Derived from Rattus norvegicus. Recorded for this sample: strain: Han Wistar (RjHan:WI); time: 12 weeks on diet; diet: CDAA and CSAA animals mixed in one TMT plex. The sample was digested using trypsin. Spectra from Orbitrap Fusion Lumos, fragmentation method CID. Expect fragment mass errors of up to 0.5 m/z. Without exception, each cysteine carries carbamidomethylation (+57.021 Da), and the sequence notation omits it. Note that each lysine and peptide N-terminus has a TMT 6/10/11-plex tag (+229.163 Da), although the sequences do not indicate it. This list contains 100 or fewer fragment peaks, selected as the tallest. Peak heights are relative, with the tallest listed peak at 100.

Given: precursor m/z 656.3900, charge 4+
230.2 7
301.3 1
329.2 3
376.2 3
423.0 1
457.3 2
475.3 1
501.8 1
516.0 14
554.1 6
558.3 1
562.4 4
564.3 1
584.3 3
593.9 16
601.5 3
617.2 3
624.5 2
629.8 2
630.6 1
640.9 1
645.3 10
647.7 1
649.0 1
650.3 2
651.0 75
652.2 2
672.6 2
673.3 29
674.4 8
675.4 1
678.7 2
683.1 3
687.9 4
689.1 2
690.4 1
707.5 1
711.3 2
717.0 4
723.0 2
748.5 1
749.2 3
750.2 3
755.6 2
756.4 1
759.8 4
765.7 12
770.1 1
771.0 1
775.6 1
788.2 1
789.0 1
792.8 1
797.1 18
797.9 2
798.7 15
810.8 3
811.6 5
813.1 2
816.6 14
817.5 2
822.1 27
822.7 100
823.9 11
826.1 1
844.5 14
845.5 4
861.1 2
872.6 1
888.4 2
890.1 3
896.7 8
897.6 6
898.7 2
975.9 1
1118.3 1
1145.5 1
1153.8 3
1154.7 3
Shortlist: {"VQTDKPMYKPGQSVK": "confident, 99%"}
Theoretical neutral mass: 2621.5386 Da | Error: -2.9 ppm | Backbone bonds with an ion: 7 of 14 | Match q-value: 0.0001 | Cleavage: one end was not made by the enzyme | Residues whose order the peaks leave open: Q2-D4, P6-Y8, P10-Q12, S13-V14
Marked peaks:
329.2	b1
376.2	y1
516.0	b5++
562.4	y3
593.9	b9+++
601.5	y7++
651.0	y11+++
673.3	b4
674.4	b4 iso1
765.7	y14+++
797.1	y10++
844.5	y6
845.5	y6 iso1
890.1	b9++